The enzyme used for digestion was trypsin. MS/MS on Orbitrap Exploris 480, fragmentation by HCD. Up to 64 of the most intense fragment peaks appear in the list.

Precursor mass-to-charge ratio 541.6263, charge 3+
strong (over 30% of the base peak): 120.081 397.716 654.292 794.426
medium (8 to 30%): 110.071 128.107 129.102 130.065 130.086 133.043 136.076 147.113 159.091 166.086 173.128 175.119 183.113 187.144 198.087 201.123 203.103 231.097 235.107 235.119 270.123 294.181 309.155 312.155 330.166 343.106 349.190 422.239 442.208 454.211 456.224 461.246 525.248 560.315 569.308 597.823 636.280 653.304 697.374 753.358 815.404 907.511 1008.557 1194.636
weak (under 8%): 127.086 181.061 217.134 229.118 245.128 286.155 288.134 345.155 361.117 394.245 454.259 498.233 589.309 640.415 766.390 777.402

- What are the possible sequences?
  {"VTEVWTLPHVTGQR": "99%"}

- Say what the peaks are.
  m/z 794.426: y7
m/z 397.716: y7++
m/z 159.091: W immonium
m/z 201.123: b2
m/z 173.128: a2
m/z 183.113: b2-H2O
m/z 1008.557: y9
m/z 231.097: int TE
m/z 560.315: y5
m/z 349.190: y6++
m/z 907.511: y8
m/z 461.246: y4
m/z 110.071: H immonium
m/z 312.155: b3-H2O
m/z 1194.636: y10
m/z 697.374: y6
m/z 203.103: int TE-CO
m/z 270.123: int WT-H2O
m/z 175.119: y1
m/z 235.119: int PH
m/z 330.166: b3
m/z 597.823: y10++
m/z 288.134: int WT
m/z 229.118: int EV
m/z 286.155: int VW
m/z 777.402: y7-NH3
m/z 454.259: y8++
m/z 589.309: y10-NH3++

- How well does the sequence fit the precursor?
  The m/z should be 541.6265 in theory, so the error is -0.4 ppm.